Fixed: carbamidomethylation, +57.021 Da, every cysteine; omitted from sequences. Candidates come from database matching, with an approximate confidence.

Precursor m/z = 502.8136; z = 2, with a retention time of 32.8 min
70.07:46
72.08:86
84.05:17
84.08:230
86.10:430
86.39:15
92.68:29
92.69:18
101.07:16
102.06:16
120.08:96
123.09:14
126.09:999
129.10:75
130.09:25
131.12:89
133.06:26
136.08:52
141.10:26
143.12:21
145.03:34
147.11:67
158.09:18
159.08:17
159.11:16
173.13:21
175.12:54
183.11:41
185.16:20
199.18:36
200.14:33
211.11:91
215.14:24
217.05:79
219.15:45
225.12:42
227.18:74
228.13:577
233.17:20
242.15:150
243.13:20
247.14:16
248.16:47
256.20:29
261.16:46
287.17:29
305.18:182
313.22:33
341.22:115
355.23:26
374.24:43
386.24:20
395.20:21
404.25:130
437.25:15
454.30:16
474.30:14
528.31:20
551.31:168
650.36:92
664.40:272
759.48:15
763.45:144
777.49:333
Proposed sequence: GK[Acetyl]ILFVGTK, strong, 90%
Modifications: acetylation on K2 | Molecular formula: C48H81N11O12 | Bonds covered: 8 of 8 | Measured neutral mass: 1003.613 Da
Fragment annotation: {"y1 +K": 147.11, "y2 +T": 248.16, "y3 +G": 305.18, "y4 +V": 404.25, "y6 +LF": 664.40, "y7 +I": 777.49, "y8++ +K[Acetyl]": 474.30, "b2 +GK[Acetyl]": 228.13, "b3 +I": 341.22, "b4 +L": 454.30, "y1-H2O": 129.10, "y1-NH3": 130.09, "y3-H2O": 287.17, "y4-H2O": 386.24, "y7-H2O": 759.48, "b2-NH3": 211.11, "a2": 200.14, "a3": 313.22, "int(GT)": 159.08, "int(IL-CO)": 199.18, "int(FV-CO)": 219.15, "int(IL)": 227.18, "int(LF-CO)": 233.17, "int(FV)": 247.14, "int(LF)": 261.16, "int(ILF)": 374.24, "imm. V": 72.08, "imm. K-NH3": 84.08, "imm. L/I": 86.10, "imm. F": 120.08, "imm. K(ac)-NH3": 126.09, "imm. K(ac)": 143.12}

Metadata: Recorded for this sample: method: data-dependent acquisition. Enzymatic digestion was performed using trypsin. Fragmentation was carried out by HCD.